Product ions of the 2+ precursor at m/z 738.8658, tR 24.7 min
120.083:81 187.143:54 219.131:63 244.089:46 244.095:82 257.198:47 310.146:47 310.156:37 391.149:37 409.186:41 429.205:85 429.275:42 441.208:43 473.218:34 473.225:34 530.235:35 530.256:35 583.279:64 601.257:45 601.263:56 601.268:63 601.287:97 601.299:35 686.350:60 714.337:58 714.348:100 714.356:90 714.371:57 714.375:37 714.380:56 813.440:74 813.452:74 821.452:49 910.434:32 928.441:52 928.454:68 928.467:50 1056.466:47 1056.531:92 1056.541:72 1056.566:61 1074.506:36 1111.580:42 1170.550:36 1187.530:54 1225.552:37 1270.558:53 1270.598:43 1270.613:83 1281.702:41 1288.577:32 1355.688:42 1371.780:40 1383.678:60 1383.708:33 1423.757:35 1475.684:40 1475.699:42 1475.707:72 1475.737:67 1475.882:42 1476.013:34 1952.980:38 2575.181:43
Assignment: ATHYGAIVDQMTLG
Estimated probability: 0.99
Modifications: none
Chemical formula: C64H101N17O21S
Calculated mass: 1475.7079 Da
Mass error: +6.2 ppm
Species: Homo sapiens
Order taken from the database: A1-H3, L13-G14
Matched peaks:
310.146,b3
473.218,b4
530.235,b5
583.279,b6-H2O
601.268,b6
714.356,b7
813.440,b8
910.434,b9-H2O
928.454,b9
1056.531,b10
1170.550,b11-NH3
1187.530,b11
1270.598,b12-H2O
1288.577,b12
1383.678,b13-H2O

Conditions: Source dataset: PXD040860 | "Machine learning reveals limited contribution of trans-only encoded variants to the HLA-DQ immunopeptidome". Species: Homo sapiens. Conditions of this sample: run type: fraction series; strain: IHW09063; material: HLA-homozygous B lymphoblastoid cells; medium: RPMI with 15% fetal bovine serum and sodium pyruvate; extract: HLA-DQ-bound peptides (SPVL3 antibody affinity eluate); fraction: RP-HPLC fraction 22. No protease step here; the peptides were measured undigested. For these measurements the instrument was TripleTOF 5600.